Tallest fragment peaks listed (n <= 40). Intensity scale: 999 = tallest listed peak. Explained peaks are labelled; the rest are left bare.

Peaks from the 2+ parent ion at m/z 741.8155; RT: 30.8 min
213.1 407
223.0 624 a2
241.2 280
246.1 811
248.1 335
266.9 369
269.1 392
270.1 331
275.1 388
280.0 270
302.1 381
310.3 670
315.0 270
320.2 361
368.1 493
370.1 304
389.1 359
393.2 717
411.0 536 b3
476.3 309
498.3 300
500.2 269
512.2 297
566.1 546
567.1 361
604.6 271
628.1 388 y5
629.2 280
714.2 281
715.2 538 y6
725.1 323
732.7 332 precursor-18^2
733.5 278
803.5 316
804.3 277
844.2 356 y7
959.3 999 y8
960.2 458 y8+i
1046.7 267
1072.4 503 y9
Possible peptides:
#1 YSC[Carbamidomethyl]IDESNGFYK	99%
Formula: C65H91N15O23S
Matched intensity: 29%
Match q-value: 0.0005
Protein match: Phosphoserine aminotransferase (serC, P80862)
Protein positions: 273-284
Precursor neutral mass: 1481.616 Da
Termini: one end was not made by the enzyme
Residues the ladder does not order: Y1-C3, N8-K12

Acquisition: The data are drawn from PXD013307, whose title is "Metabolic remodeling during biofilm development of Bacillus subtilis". The biological source of the sample is Bacillus subtilis subsp. subtilis NCIB 3610 = ATCC 6051 = DSM 10. Proteolytic enzyme: trypsin. The experiment used HCD for fragmentation. Fragment m/z values are accurate only to about 0.5.